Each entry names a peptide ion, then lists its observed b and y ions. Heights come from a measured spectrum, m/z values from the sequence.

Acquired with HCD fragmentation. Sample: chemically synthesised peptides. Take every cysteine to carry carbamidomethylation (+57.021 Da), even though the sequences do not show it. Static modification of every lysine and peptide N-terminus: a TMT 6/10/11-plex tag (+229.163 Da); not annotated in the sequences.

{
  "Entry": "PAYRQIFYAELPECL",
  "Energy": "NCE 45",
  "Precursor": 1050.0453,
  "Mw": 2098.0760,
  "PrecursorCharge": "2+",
  "msms": [[132.102,15.6,"y1"],[292.133,92.2,"y2"],[327.223,6.2,"b1"],[398.260,100.0,"b2"],[518.228,14.1,"y4"],[553.321,62.5,"b7^2"],[561.323,57.8,"b3"],[634.853,39.1,"b8^2"],[670.372,15.6,"b9^2"],[717.424,50.0,"b4"],[734.893,6.2,"b10^2"],[845.483,7.8,"b5"],[958.567,6.2,"b6"],[1105.636,10.9,"b7"],[1268.699,17.2,"b8"],[1339.736,9.4,"b9"],[1468.779,14.1,"b10"]]
}

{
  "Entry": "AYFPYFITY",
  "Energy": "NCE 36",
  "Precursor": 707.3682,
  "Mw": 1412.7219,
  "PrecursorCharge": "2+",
  "msms": [[182.081,16.0,"y1"],[283.129,20.0,"y2"],[301.207,10.0,"b1"],[464.271,30.0,"b2"],[611.339,100.0,"b3"],[708.392,8.0,"b4"],[871.455,87.0,"b5"],[1018.524,35.0,"b6"],[1131.608,2.0,"b7"]]
}

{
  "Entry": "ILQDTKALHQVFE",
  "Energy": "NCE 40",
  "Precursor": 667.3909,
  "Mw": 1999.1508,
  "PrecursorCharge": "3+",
  "msms": [[148.060,3.0,"y1"],[295.129,9.0,"y2"],[330.161,1.0,"y5^2"],[343.254,13.0,"b1"],[456.338,9.0,"b2"],[579.368,36.0,"b6^2"],[584.397,5.0,"b3"],[614.887,91.0,"b7^2"],[659.315,1.0,"y5"],[671.429,100.0,"b8^2"],[699.424,13.0,"b4"],[739.958,20.0,"b9^2"],[800.472,1.0,"b5"],[803.988,2.0,"b10^2"]]
}

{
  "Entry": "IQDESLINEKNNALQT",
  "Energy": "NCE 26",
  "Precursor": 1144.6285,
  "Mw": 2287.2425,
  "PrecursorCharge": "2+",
  "msms": [[343.254,15.0,"b1"],[471.313,9.0,"b2"],[586.340,43.0,"b3"],[715.382,12.0,"b4"],[802.414,5.0,"b5"],[814.967,9.0,"b10^2"],[871.988,10.0,"b11^2"],[915.498,12.0,"b6"],[929.010,16.0,"b12^2"],[964.528,41.0,"b13^2"],[1017.589,11.0,"y7"],[1021.070,66.0,"b14^2"],[1028.583,14.0,"b7"],[1085.099,100.0,"b15^2"],[1260.675,10.0,"y9"],[1271.668,6.0,"b9"],[1373.759,3.0,"y10"],[1702.917,4.0,"y13"]]
}

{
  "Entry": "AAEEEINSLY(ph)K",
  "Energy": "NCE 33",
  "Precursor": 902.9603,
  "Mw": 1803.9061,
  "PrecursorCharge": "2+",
  "msms": [[301.207,56.0,"b1"],[372.244,34.0,"b2"],[376.276,100.0,"y1"],[501.287,47.0,"b3"],[619.305,43.0,"y2"],[630.330,48.0,"b4"],[732.389,25.0,"y3"],[759.372,78.0,"b5"],[819.422,46.0,"y4"],[872.456,54.0,"b6"],[933.464,55.0,"y5"],[986.499,35.0,"b7"],[1046.548,25.0,"y6"],[1073.531,22.0,"b8"],[1175.591,9.0,"y7"],[1186.615,18.0,"b9"],[1429.645,16.0,"b10"],[1504.713,18.0,"y10"]]
}

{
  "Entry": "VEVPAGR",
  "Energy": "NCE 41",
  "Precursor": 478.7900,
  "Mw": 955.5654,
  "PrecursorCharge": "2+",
  "msms": [[175.119,73.0,"y1"],[232.140,7.0,"y2"],[329.239,22.0,"b1"],[400.230,40.0,"y4"],[458.281,100.0,"b2"],[499.299,51.0,"y5"],[557.350,75.0,"b3"],[628.341,22.0,"y6"],[654.402,6.0,"b4"],[725.440,10.0,"b5"]]
}

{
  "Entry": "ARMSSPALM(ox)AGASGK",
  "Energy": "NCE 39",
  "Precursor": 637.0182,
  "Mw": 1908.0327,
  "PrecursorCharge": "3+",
  "msms": [[229.158,5.0,"b2^2"],[260.668,4.0,"y3^2"],[301.207,5.0,"b1"],[324.698,2.0,"y5^2"],[338.194,3.0,"b4^2"],[360.216,3.0,"y6^2"],[376.276,21.0,"y1"],[381.710,8.0,"b5^2"],[430.237,12.0,"b6^2"],[433.297,59.0,"y2"],[457.308,3.0,"b2"],[465.755,76.0,"b7^2"],[520.329,94.0,"y3"],[522.297,100.0,"b8^2"],[574.321,1.0,"y10^2"],[591.366,41.0,"y4"],[595.815,63.0,"b9^2"],[617.837,3.0,"y11^2"],[631.333,17.0,"b10^2"],[648.388,98.0,"y5"],[659.844,16.0,"b11^2"],[675.381,1.0,"b4"],[695.363,6.0,"b12^2"],[719.425,66.0,"y6"],[738.879,1.0,"b13^2"],[762.413,5.0,"b5"],[859.466,2.0,"b6"],[866.460,5.0,"y7"],[930.503,26.0,"b7"],[1043.587,13.0,"b8"],[1190.622,1.0,"b9"]]
}

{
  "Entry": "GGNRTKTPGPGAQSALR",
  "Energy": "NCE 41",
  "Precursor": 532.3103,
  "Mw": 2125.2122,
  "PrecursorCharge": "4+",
  "msms": [[175.119,100.0,"y1"],[288.203,8.0,"y2"],[307.682,6.7,"b4^2"],[344.213,4.0,"b2"],[359.240,14.7,"y3"],[400.225,22.7,"y8^2"],[443.266,10.7,"b9^3"],[446.272,42.7,"y4"],[458.256,8.0,"b3"],[475.617,4.0,"b10^3"],[477.262,10.7,"y10^2"],[494.624,17.3,"b11^3"],[518.304,12.0,"b12^3"],[556.995,18.7,"y14^3"],[560.990,33.3,"b13^3"],[574.331,22.7,"y5"],[590.000,44.0,"b14^3"],[613.679,12.0,"b15^3"],[614.017,36.0,"y16^3"],[645.368,18.7,"y6"],[651.374,28.0,"b16^3"],[664.396,12.0,"b9^2"],[702.389,46.7,"y7"],[706.415,12.0,"y12^2"],[741.433,5.3,"b11^2"],[756.938,5.3,"y13^2"],[776.952,5.3,"b12^2"],[799.442,24.0,"y8"],[856.464,17.3,"y9"],[884.497,5.3,"b14^2"],[953.516,25.3,"y10"],[1054.564,5.3,"y11"]]
}

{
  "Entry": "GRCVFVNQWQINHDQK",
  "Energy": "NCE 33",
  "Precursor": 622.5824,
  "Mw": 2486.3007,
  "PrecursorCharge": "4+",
  "msms": [[222.150,6.0,"b2^2"],[302.165,4.0,"b3^2"],[351.700,4.0,"b4^2"],[376.276,48.0,"y1"],[378.714,62.0,"y4^2"],[425.234,6.0,"b5^2"],[433.233,10.0,"y8^3"],[435.735,22.0,"y5^2"],[474.768,12.0,"b6^2"],[492.277,10.0,"y6^2"],[504.334,78.0,"y2"],[531.789,18.0,"b7^2"],[595.819,100.0,"b8^2"],[603.323,4.0,"b3"],[619.361,98.0,"y3"],[661.998,24.0,"b14^3"],[688.858,38.0,"b9^2"],[713.375,4.0,"y9^2"],[752.888,64.0,"b10^2"],[756.420,20.0,"y4"],[770.397,6.0,"y10^2"],[809.430,18.0,"b11^2"],[866.451,26.0,"b12^2"],[870.463,18.0,"y5"],[983.547,4.0,"y6"],[1190.630,4.0,"b8"]]
}

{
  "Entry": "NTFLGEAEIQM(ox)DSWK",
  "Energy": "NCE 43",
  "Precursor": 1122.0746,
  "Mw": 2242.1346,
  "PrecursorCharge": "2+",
  "msms": [[344.213,87.0,"b1"],[376.276,76.0,"y1"],[445.261,100.0,"b2"],[562.355,29.0,"y2"],[592.329,80.0,"b3"],[649.387,65.0,"y3"],[705.413,41.0,"b4"],[762.435,27.0,"b5"],[764.414,14.0,"y4"],[891.477,39.0,"b6"],[962.514,21.0,"b7"],[1091.557,24.0,"b8"],[1204.641,4.0,"b9"]]
}